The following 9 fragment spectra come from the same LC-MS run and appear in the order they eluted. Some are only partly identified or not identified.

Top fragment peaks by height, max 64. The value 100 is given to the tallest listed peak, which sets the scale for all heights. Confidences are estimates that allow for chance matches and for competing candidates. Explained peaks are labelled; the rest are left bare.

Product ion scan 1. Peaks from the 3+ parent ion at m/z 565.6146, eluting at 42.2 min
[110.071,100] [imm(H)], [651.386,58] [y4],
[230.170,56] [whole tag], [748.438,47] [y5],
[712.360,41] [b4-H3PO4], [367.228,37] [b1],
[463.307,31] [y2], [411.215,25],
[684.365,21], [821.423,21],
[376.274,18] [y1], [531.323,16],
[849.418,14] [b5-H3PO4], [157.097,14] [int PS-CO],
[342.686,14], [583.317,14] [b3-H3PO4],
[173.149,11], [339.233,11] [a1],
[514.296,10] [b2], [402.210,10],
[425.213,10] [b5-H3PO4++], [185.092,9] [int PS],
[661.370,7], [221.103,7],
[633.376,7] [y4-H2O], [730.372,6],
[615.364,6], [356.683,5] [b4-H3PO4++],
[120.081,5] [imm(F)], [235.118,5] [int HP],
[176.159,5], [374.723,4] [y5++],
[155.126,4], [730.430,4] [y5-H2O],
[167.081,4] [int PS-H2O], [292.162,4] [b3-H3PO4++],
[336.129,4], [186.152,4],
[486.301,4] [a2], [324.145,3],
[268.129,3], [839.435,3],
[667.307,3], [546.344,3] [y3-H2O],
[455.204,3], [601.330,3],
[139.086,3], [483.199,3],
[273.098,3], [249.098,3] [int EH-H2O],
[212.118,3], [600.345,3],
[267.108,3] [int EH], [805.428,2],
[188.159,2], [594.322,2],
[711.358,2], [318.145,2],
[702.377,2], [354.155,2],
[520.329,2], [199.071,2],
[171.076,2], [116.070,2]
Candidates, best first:
1. [+229.1629]-HFS[+79.9663]EHPSTSK[+229.1629], near certain
Modified residues: a TMT 6/10/11-plex tag on the N-terminus, phosphorylation on S3 and a TMT 6/10/11-plex tag on K10
Precursor mass error: -0.7 ppm
Matched intensity: 71%
Taxon: Homo sapiens
Order not shown by the fragments: S3-H5, S7-T8

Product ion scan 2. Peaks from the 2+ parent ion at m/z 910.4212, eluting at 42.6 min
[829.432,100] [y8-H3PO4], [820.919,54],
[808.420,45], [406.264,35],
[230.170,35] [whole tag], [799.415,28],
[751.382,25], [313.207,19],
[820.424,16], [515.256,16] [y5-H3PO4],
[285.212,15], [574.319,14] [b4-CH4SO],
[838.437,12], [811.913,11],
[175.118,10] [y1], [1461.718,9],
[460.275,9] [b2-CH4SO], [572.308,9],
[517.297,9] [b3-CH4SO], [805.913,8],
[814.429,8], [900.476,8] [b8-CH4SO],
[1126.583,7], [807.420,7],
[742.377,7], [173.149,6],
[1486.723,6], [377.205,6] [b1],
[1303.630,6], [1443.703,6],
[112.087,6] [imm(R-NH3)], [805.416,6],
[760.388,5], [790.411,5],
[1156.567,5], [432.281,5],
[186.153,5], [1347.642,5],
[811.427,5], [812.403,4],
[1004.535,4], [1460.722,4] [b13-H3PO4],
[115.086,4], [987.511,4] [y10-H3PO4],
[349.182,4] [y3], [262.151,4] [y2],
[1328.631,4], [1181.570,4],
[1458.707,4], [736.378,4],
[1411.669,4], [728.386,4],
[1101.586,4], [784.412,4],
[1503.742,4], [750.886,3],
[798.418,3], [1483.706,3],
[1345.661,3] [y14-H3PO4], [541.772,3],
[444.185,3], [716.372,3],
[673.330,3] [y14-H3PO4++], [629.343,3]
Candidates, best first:
1. [+229.1629]-M[+15.9949]FGGPGTASRPS[+79.9663]SSR, likely
2. [+229.1629]-M[+15.9949]FGGPGTAS[+79.9663]RPSSSR, long shot
3. [+229.1629]-M[+15.9949]FGGPGTASRPSS[+79.9663]SR, long shot
4. [+229.1629]-M[+15.9949]FGGPGT[+79.9663]ASRPSSSR, long shot
Taxon: Homo sapiens

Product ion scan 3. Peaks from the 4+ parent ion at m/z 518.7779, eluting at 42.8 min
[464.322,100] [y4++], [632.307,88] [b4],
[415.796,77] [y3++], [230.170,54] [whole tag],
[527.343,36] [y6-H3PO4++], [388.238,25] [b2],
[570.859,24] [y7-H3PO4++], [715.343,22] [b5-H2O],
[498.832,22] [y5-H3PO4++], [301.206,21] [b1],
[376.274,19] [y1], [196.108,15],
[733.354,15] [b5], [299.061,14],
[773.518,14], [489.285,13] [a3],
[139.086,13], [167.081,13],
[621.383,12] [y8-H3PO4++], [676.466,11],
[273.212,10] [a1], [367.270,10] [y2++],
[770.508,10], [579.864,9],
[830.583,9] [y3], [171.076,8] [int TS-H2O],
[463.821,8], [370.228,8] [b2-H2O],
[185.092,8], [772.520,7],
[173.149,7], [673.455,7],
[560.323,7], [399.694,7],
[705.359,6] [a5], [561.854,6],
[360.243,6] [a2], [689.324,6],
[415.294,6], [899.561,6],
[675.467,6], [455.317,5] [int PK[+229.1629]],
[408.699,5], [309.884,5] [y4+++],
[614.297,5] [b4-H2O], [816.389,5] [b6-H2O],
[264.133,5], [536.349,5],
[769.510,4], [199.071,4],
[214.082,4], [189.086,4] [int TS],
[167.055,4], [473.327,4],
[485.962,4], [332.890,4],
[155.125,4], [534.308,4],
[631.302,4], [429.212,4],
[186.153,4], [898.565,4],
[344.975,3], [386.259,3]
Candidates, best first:
1. [+229.1629]-ASEDTTSGS[+79.9663]PPK[+229.1629]K[+229.1629], very likely
Modified residues: a TMT 6/10/11-plex tag on the N-terminus, phosphorylation on S9, a TMT 6/10/11-plex tag on K12 and a TMT 6/10/11-plex tag on K13
Precursor mass error: +0.9 ppm
Matched intensity: 71%
Taxon: Homo sapiens
Order not shown by the fragments: E3-D4, T6-S9

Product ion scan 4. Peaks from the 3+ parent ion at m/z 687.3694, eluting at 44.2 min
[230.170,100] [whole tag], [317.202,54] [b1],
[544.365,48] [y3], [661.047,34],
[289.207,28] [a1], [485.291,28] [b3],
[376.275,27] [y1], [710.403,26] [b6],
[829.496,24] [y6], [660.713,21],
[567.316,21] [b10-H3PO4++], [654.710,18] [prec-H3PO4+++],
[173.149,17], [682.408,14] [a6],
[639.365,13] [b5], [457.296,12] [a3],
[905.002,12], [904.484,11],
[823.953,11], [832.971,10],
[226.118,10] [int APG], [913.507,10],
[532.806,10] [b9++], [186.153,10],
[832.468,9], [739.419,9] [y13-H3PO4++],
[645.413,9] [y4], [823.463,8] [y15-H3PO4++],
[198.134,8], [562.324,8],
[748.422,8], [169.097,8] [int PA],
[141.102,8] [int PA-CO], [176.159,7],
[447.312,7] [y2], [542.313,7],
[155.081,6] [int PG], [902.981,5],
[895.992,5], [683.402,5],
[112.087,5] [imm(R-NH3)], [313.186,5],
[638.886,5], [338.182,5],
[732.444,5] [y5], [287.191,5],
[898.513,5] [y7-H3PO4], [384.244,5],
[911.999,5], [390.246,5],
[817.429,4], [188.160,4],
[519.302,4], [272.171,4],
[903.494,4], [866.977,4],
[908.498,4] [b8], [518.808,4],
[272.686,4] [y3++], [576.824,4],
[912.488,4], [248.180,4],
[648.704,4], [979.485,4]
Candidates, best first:
1. [+229.1629]-SPAPGAPTRS[+79.9663]PSTPAK[+229.1629], near certain
Modified residues: a TMT 6/10/11-plex tag on the N-terminus, phosphorylation on S10 and a TMT 6/10/11-plex tag on K16
Precursor mass error: -0.3 ppm
Matched intensity: 64%
Taxon: Homo sapiens
Order not shown by the fragments: P2-A3, P4-G5, P7-T8

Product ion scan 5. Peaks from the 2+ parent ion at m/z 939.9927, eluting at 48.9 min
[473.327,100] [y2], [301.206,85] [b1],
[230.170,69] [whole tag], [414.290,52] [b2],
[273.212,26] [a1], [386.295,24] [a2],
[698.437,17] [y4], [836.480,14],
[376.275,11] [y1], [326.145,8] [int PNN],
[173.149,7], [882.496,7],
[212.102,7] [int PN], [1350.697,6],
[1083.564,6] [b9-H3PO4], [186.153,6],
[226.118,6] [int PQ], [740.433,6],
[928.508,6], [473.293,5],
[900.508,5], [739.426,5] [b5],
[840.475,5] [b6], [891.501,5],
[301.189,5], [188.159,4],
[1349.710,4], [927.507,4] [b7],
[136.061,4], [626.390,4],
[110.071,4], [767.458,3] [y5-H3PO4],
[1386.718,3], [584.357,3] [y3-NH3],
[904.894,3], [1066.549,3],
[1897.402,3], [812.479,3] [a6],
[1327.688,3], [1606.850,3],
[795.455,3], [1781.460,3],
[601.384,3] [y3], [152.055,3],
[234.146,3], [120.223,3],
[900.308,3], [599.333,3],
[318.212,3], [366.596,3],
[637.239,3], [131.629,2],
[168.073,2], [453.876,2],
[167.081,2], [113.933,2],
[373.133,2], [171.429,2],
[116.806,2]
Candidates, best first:
1. [+229.1629]-ALPNNTSSS[+79.9663]PQPK[+229.1629], very likely
2. [+229.1629]-ALPNNTSS[+79.9663]SPQPK[+229.1629], long shot
Modified residues: a TMT 6/10/11-plex tag on the N-terminus, phosphorylation on S9 and a TMT 6/10/11-plex tag on K13
Precursor mass error: +2.9 ppm
Matched intensity: 74%
Taxon: Homo sapiens
Order not shown by the fragments: P3-N5, S8-S9

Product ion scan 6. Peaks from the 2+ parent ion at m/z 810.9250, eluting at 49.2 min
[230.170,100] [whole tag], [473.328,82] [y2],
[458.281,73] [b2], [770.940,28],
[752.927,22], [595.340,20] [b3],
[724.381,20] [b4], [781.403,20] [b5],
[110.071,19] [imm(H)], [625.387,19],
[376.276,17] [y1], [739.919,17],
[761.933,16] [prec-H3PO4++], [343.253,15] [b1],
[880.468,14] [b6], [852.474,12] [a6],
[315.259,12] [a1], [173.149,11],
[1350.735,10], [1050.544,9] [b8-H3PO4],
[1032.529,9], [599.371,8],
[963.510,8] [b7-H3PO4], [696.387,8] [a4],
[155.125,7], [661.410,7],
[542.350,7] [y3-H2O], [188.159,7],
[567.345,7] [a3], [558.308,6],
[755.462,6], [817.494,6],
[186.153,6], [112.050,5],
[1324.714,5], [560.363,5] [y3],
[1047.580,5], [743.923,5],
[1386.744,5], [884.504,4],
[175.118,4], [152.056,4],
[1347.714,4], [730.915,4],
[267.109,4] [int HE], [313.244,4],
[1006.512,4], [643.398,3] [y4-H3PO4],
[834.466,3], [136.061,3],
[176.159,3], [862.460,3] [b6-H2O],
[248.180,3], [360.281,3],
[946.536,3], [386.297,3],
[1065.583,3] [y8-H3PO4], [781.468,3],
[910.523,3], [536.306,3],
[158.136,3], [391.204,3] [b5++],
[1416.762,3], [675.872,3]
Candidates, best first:
1. [+229.1629]-LDHEGVT[+79.9663]SPK[+229.1629], toss-up
2. [+229.1629]-LDHEGVTS[+79.9663]PK[+229.1629], toss-up

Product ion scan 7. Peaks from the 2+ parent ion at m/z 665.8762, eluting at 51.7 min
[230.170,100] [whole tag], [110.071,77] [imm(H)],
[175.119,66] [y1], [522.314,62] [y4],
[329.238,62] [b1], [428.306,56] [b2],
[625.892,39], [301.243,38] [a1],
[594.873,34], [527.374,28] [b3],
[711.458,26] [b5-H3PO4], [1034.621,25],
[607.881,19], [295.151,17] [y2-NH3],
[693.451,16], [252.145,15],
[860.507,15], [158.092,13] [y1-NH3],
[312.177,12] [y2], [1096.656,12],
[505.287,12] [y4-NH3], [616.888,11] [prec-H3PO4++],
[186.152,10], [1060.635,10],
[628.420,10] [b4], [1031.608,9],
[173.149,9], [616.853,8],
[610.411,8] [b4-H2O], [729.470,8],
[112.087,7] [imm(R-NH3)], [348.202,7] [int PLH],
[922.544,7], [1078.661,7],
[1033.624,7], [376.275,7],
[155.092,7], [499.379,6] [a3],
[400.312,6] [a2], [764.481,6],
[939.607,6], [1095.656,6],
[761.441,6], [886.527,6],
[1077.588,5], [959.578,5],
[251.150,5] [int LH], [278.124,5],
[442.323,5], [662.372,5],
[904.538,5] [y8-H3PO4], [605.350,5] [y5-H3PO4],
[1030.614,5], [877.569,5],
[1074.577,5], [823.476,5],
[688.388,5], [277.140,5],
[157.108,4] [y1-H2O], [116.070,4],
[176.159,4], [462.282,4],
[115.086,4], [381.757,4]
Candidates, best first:
1. [+229.1629]-VVVTT[+79.9663]PLHR, near certain
Modified residues: a TMT 6/10/11-plex tag on the N-terminus and phosphorylation on T5
Precursor mass error: +0.4 ppm
Matched intensity: 64%
Taxon: Homo sapiens
Order not shown by the fragments: P6-L7

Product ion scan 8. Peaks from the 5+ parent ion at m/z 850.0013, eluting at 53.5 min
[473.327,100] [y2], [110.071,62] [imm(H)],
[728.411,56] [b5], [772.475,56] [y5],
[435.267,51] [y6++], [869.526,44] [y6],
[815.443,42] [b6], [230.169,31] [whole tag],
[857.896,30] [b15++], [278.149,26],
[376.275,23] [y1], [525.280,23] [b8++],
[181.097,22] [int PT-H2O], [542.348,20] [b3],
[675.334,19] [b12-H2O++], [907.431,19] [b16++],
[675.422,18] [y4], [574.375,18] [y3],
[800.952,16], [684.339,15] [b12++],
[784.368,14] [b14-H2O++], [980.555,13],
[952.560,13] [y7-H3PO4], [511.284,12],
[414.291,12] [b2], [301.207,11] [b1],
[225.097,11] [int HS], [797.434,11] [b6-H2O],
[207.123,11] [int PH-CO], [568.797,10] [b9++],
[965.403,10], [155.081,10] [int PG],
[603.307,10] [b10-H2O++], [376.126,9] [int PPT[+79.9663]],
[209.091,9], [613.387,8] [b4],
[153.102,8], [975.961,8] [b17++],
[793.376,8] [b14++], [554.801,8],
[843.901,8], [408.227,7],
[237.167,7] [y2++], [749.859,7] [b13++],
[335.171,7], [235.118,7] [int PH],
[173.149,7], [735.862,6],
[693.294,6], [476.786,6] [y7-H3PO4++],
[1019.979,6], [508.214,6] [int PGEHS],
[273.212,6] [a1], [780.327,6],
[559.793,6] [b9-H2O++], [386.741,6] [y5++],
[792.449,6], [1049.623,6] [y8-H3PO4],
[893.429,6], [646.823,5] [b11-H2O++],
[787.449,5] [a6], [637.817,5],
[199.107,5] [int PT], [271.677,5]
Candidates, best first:
1. [+229.1629]-ALQADSPHSSSGMSEVHSPGEHSGQSQGPPT[+79.9663]PPTTPK[+229.1629], very likely
Modified residues: a TMT 6/10/11-plex tag on the N-terminus, phosphorylation on T31 and a TMT 6/10/11-plex tag on K37
Precursor mass error: -3.3 ppm
Matched intensity: 83%
Taxon: Homo sapiens
Order not shown by the fragments: P7-H8, S10-G12, S18-T31

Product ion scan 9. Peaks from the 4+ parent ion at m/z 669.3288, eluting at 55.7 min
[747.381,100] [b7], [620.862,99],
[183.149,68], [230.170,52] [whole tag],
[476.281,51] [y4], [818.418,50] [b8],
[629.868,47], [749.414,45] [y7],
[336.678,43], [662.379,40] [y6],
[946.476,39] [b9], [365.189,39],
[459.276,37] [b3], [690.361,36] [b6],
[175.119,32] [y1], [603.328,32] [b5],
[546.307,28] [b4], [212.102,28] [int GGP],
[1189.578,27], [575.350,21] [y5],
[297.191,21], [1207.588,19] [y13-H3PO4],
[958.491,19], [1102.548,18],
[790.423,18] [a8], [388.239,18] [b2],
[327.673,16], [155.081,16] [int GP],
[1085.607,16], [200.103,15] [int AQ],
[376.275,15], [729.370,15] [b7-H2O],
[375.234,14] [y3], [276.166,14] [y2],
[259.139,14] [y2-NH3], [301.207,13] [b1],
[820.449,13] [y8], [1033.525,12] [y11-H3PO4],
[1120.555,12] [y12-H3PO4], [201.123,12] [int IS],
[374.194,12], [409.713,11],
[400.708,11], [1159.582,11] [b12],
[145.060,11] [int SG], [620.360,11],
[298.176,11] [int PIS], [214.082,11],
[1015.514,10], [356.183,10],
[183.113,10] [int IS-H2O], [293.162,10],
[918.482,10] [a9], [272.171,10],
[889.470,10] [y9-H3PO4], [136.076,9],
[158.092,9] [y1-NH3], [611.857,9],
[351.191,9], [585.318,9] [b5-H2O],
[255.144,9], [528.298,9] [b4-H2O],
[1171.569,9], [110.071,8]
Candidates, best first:
1. [+229.1629]-ASASGSGAQVGGPISSGSS[+79.9663]ASSVTVTR, likely
2. [+229.1629]-ASASGSGAQVGGPISSGS[+79.9663]SASSVTVTR, long shot
Taxon: Homo sapiens

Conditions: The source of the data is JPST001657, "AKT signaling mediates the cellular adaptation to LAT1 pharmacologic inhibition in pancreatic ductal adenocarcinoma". Sample source (organism): Homo sapiens. The protease here was trypsin. Mass spectrometer used: Q Exactive.